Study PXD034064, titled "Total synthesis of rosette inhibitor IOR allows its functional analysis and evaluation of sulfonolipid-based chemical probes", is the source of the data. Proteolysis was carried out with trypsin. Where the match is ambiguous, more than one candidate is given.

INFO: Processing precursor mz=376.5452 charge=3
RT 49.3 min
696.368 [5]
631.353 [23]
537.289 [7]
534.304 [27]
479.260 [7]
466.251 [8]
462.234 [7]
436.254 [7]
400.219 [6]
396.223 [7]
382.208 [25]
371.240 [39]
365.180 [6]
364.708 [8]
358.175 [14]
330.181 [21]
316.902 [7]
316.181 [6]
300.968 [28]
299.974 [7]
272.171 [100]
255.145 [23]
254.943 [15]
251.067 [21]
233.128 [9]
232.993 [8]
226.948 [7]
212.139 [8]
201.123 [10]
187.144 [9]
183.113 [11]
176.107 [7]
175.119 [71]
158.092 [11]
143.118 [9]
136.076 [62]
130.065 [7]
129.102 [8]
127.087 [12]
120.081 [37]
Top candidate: EVK[+43.0058]PPYVPR (75%); or [+43.0058]-EVKPPYVPR (10%)
The doubt is over which residue is modified.
Source protein: Serine/threonine protein kinase (PTSG_09611, F2ULH9)
Organism: Salpingoeca rosetta
Fragment ions for the leading candidate: 272.17 (y2), 175.12 (y1), 136.08 (imm. Y), 371.24 (y3), 534.30 (y4), 382.21 (b3-H2O), 255.15 (y2-NH3), 631.35 (y5), 358.18 (PPY internal), 158.09 (y1-NH3), 201.12 (a2), 364.71 (y6^2), 479.26 (b4-H2O), 400.22 (b3), 316.18 (y5^2)